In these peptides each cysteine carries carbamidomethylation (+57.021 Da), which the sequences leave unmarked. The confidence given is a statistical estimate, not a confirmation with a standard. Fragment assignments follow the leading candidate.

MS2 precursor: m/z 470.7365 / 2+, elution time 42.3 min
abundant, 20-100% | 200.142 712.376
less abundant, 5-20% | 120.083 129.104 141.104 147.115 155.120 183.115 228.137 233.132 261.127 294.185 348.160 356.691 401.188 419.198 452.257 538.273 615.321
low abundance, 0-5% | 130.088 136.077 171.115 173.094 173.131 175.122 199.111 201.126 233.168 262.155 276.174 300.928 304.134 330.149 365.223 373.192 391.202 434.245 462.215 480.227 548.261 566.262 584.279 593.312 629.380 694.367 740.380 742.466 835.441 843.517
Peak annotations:
  175.122 y1 +R
  262.155 y2 +S
  480.227 y3 +W(+31.99)
  593.312 y4 +L
  740.380 y5 +F
  348.160 b3 +EAF
  462.215 y3-H2O
  330.149 b3-H2O
  173.094 a2
  120.083 immonium F
Top candidate: EAFLW(+31.99)SR
Posterior probability: 40%

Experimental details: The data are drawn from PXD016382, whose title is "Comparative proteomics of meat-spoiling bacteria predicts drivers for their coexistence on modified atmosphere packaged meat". For digestion, trypsin was used. Note that the data were acquired on Q Exactive HF-X with HCD fragmentation.